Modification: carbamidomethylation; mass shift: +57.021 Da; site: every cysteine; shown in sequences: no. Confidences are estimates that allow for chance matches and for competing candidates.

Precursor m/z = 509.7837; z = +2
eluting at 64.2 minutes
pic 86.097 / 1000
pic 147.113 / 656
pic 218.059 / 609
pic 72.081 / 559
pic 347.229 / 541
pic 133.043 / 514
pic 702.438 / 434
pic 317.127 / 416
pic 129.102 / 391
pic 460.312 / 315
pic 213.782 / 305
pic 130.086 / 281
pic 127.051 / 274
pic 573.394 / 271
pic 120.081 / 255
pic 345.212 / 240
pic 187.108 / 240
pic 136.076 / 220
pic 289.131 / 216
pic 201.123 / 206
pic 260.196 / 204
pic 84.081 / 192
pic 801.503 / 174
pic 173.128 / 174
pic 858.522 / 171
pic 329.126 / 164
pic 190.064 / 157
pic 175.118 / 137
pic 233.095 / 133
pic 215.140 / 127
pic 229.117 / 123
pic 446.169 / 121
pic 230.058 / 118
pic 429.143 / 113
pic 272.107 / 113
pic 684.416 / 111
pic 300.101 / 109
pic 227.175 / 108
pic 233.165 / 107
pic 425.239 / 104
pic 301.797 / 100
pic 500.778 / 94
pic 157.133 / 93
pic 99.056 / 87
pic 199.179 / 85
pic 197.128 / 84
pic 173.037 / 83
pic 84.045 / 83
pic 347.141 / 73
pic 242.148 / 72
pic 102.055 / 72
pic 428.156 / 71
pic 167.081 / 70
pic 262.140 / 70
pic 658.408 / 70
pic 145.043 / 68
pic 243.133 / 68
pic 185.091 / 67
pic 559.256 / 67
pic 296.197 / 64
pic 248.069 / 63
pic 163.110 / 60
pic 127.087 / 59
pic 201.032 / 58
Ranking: {"CGVEIISLK": "99%"}
Backbone bonds with an ion: 8 of 8; Precursor neutral mass: 1017.553 Da; Residues whose order the peaks leave open: none
Annotated peaks: 72.081 = immonium V, 84.045 = immonium E-H2O, 84.081 = immonium K-NH3, 86.097 = immonium L/I, 102.055 = immonium E, 129.102 = y1-H2O, 130.086 = y1-NH3, 133.043 = a1, 147.113 = y1, 173.128 = internal IS-CO, 190.064 = a2, 199.179 = internal II-CO, 201.123 = internal IS, 215.140 = internal EI-CO, 218.059 = b2, 227.175 = internal II, 229.117 = internal VE, 243.133 = internal EI, 260.196 = y2, 289.131 = a3, 317.127 = b3, 347.229 = y3, 428.156 = b4-H2O, 446.169 = b4, 460.312 = y4, 500.778 = precursor-H2O^2, 559.256 = b5, 573.394 = y5, 684.416 = y6-H2O, 702.438 = y6, 801.503 = y7, 858.522 = y8

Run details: Species in the dataset: Bos taurus and Mus musculus. Proteomic profiling of photoreceptor outer segment plasma membrane proteins using label-free quantitation. These runs are mouse retina serial sections (protein distribution across retinal layers) and mouse rod outer segment absolute quantification runs. The proteins underwent trypsin digestion. Mass spectrometer Q Exactive HF, fragmentation HCD.